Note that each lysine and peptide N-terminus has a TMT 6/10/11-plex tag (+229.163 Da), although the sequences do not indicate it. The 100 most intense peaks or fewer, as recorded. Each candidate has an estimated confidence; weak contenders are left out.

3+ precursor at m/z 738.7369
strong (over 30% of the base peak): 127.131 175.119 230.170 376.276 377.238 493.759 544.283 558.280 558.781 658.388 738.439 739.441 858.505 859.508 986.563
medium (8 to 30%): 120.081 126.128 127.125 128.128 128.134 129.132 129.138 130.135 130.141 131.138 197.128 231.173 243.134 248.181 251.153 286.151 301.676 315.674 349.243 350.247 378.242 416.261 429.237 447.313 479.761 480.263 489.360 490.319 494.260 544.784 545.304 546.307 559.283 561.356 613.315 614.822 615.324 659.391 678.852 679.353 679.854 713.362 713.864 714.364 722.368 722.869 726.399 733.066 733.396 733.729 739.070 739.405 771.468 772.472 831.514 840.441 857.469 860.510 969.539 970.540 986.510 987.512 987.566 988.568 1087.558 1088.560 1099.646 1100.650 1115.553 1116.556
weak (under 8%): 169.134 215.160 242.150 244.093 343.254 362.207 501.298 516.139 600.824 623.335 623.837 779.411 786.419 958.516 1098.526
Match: RDELNEELQSLLELQR
Confidence: very strong
Competing matches: n/a
PTMs: only the fixed ones; Molecular formula: C91[13C]4H161N26[15N]O33; Monoisotopic mass: 2213.1855 Da; Error: +1.5 ppm; Explained intensity: 72%; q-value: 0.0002; Protein match: Coiled-coil domain-containing protein 93 (fidipidine, A1ZAC7); Protein positions: 548-563
Peak annotations: whole tag 230.170 | b7++ 558.280 | y7+ 858.505 | b7++ isotope 558.781 | y6-H2O++ 377.238 | y7+ isotope 859.508 | y5+ 658.388 | y8+ 986.563 | b6++ 493.759 | y1+ 175.119 | reporter ion 127.131 | reporter ion 129.138 | reporter ion 129.132 | reporter ion 130.135 | reporter ion 131.138 | y8+ isotope 987.566 | reporter ion 128.128 | reporter ion 130.141 | b7+ 1115.553 | y3+ 416.261 | b6++ isotope 494.260 | reporter ion 128.134 | reporter ion 127.125 | b7+ isotope 1116.556 | b9++ isotope 679.353 | y4+ 545.304 | reporter ion 126.128 | y6+ 771.468 | b9++ 678.852 | b8++ 614.822 | b8++ isotope 615.324 | y5+ isotope 659.391 | b10++ isotope 722.869 | b5++ 429.237 | precursor-NH3+++ isotope 733.396 | y8-NH3+ 969.539 | y9+ 1099.646 | b7++ 2nd isotope 559.283 | y9+ isotope 1100.650 | b3++ 315.674 | b3-NH3+ 613.315 | a7+ 1087.558 | y8-NH3+ isotope 970.540 | y2-NH3+ 286.151 | b10++ 722.368 | b10-H2O++ 713.362 | b2++ 251.153 | b6+ 986.510 | y7+ 2nd isotope 860.510 | b5-NH3+ 840.441 | b4-NH3+ 726.399 | y6+ isotope 772.472 | b5+ 857.469 | b6+ isotope 987.512 | whole tag isotope 231.173 | precursor-NH3+++ 2nd isotope 733.729 | a7+ isotope 1088.560 | precursor-NH3+++ 733.066 | int. EL 243.134 | y4+ isotope 546.307 | b9++ 2nd isotope 679.854 | y8+ 2nd isotope 988.568 | a6+ 958.516 | b2+ 501.298 | b2-H2O++ 242.150 | int. NE 244.093 | b7-NH3+ 1098.526

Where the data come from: Material from Drosophila melanogaster was analysed. Recorded for this sample: run type: fraction series; strain: w1118; material: thorax (skeletal muscle), male; mixed conditions: age 1 week and 8 weeks; fraction: 11. The digest was prepared with trypsin. MS/MS on Orbitrap Fusion, fragmentation by HCD.